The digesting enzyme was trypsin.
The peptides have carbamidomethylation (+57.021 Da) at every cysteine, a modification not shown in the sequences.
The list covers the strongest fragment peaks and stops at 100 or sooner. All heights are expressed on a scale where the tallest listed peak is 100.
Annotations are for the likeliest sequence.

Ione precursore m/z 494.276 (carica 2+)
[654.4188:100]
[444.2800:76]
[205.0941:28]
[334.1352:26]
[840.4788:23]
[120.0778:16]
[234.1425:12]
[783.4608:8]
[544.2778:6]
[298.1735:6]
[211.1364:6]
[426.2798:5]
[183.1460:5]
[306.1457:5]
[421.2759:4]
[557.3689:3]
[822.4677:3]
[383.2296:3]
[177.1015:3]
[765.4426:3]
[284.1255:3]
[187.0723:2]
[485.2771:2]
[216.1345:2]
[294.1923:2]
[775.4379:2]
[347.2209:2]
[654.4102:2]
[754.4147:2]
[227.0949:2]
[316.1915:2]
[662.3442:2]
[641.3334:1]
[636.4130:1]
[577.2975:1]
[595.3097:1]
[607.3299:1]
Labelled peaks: 120.08 -> a1+ | 177.10 -> a2+ | 187.07 -> internal-GE | 205.09 -> b2+ | 216.13 -> y2-H2O+ | 234.14 -> y2+ | 284.13 -> internal-GEP | 298.17 -> internal-PIS | 306.15 -> a3+ | 334.14 -> b3+ | 347.22 -> y3+ | 383.23 -> y7-H2O++ | 421.28 -> internal-PIPI | 426.28 -> y4-H2O+ | 444.28 -> y4+ | 485.28 -> prec-H2O++ | 544.28 -> b5+ | 557.37 -> y5+ | 636.41 -> y6-H2O+ | 641.33 -> b6+ | 654.42 -> y6+ | 754.41 -> b7+ | 765.44 -> y7-H2O+ | 783.46 -> y7+ | 822.47 -> y8-H2O+ | 840.48 -> y8+
Top candidate: FGEPIPISK
Estimated confidence: 99%
Chemical formula: C47H74N10O13; Calculated monoisotopic mass: 986.5437 Da; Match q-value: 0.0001; Precursor neutral mass: 986.537 Da; Order not shown by the fragments: S8-K9